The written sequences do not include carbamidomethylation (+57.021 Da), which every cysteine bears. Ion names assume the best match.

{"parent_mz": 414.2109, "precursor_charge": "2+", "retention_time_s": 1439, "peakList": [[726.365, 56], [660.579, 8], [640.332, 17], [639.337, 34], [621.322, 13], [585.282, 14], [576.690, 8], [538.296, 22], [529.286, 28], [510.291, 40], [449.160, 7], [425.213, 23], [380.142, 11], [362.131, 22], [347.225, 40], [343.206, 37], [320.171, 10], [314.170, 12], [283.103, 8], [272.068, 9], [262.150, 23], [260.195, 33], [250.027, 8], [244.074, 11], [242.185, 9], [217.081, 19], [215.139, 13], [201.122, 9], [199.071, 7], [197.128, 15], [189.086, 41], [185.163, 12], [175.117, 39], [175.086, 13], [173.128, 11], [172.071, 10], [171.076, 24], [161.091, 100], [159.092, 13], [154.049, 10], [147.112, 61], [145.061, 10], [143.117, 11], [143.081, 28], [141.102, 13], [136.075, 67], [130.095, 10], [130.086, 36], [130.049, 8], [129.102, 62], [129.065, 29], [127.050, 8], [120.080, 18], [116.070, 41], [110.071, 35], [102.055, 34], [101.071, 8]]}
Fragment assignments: a2 = 161.091, Imm-Y = 136.075, y1-H2O = 129.102, y1 = 147.112, y6 = 726.365, b2 = 189.086, y3 = 347.225, y4 = 510.291, y1-NH3 = 130.086, Imm-E = 102.055, y5 = 639.337, y2 = 260.195, b2-H2O = 171.076, internal-SEY-H2O = 362.131, internal-SE = 217.081, y5-H2O = 621.322, internal-SEY = 380.142, internal-SL-CO = 173.128, y5++ = 320.171, internal-SL = 201.122, y2-H2O = 242.185, internal-SE-H2O = 199.071
Assignment: TSEYSLK 0.99
Modifications: none; Molecular formula: C36H58N8O14; Theoretical neutral mass: 826.4072 Da; Precursor error: -0.0 ppm; Cleavages seen: 6 of 6; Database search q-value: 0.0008; Protein: DNA sliding clamp PCNA (DASC09_031400, A0AAV5QLI2); Precursor neutral mass: 826.407 Da

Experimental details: The sample material stems from Saccharomycopsis capsularis. Sample details: strain: CBS 5064; material: cells; treatment: sporulation conditions; medium: YM agar; time: 24 days at 25 °C. Protease: trypsin. MS2 spectra: HCD, acquired on Q Exactive.